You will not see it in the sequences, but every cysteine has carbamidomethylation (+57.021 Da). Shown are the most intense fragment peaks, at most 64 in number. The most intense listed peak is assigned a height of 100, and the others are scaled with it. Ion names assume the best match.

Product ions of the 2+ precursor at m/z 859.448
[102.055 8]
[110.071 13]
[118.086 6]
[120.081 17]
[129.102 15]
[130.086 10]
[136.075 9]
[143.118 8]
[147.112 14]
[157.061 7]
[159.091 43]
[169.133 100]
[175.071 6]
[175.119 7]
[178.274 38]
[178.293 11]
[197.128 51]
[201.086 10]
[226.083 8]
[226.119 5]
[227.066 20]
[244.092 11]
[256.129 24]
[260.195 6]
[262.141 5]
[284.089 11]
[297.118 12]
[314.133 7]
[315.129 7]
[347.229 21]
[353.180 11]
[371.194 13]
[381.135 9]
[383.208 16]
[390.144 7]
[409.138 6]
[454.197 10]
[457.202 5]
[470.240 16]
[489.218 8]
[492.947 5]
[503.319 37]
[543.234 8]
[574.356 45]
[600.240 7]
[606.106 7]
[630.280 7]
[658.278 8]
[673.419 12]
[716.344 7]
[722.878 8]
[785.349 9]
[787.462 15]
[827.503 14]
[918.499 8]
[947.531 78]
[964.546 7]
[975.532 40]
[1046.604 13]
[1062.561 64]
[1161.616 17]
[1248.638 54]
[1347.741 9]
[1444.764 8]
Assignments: 147.11 -> y1 +K, 260.20 -> y2 +L, 347.23 -> y3 +S, 503.32 -> y5 +GV, 574.36 -> y6 +A, 673.42 -> y7 +V, 787.46 -> y8 +N, 918.50 -> y9 +M, 975.53 -> y10 +G, 1062.56 -> y11 +S, 1248.64 -> y12 +W, 1444.76 -> y14 +PV, 722.88 -> y14(2+), 175.07 -> b2 +SS, 371.19 -> b4 +VP, 129.10 -> y1-18, 130.09 -> y1-17, 157.06 -> b2-18, 256.13 -> b3-18, 353.18 -> b4-18, 169.13 -> int. VP-28, 197.13 -> int. VP, 383.21 -> int. PVW, 390.14 -> int. SGMN, 470.24 -> int. PVWS, 159.09 -> W immonium
Top candidate: SSVPVWSGMNVAGVSLK
Reliability: high
Alternatives: nothing close
Modifications: none; Intensity explained: 59%; Backbone bonds with an ion: 14 of 16; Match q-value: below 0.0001; Protein: L-lactate dehydrogenase A chain (LDHA, P00338); Species: Homo sapiens

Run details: The biological material was derived from Homo sapiens. Conditions of this sample: material: conditioned medium; strain: follower subpopulation. Proteins were subjected to digestion with trypsin. MS/MS on Thermo Orbitrap Fusion Lumos Tribrid, fragmentation by HCD.